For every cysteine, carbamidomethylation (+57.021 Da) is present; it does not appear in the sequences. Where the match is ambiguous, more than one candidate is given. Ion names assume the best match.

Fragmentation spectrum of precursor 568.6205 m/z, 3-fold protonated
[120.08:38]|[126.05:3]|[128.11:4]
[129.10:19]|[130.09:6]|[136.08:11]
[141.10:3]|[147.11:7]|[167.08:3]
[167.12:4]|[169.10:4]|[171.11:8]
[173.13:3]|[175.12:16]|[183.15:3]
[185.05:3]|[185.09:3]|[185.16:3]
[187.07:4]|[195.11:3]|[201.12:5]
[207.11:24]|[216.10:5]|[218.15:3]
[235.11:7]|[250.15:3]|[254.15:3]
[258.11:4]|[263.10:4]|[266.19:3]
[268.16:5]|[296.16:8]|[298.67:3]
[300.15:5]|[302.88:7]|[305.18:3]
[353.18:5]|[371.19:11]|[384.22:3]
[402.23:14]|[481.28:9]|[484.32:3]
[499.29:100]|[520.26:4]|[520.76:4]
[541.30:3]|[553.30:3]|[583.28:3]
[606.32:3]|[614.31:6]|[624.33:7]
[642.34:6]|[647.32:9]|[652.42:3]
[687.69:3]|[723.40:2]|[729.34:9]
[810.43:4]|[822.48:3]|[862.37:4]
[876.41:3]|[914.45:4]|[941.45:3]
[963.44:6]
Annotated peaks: 147.11: y1 +K | 218.15: y2 +A | 305.18: y3 +S | 402.23: y4 +P | 499.29: y5 +P | 250.15: y5^2 | 614.31: y6 +D | 729.34: y7 +D | 876.41: y8 +F | 963.44: y9 +S | 171.11: b3^2 +[+42.0106]-LKG | 541.30: b5 +EA | 642.34: b6 +T | 129.10: y1-H2O | 130.09: y1-NH3 | 201.12: y2-NH3 | 384.22: y4-H2O | 481.28: y5-H2O | 266.19: b2-H2O | 624.33: b6-H2O | 723.40: b7-H2O | 810.43: b8-H2O | 128.11: a1 | 167.08: int(PS-H2O) | 167.12: int(PP-CO) | 185.09: int(PS) | 187.07: int(GE) | 195.11: int(PP) | 207.11: int(SF-CO) | 235.11: int(SF) | 258.11: int(GEA) | 263.10: int(FD) | 353.18: int(PPSA) | 120.08: immonium F
Ranking: {"[+42.0106]-LKGEATVSFDDPPSAK": "85%"}
Modifications: acetylation on the N-terminus | Calculated monoisotopic mass: 1702.8414 Da | Precursor error: -1.0 ppm | Matched intensity: 70% | Residues whose order the peaks leave open: L1-G3, E4-A5

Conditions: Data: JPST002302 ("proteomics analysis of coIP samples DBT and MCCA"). The sample analysed here came from Mus musculus. Conditions of this sample: treatment: anti-MCCA antibody pull-down. Proteolysis was carried out with trypsin. Tandem mass spectra were obtained on Q Exactive by means of HCD fragmentation.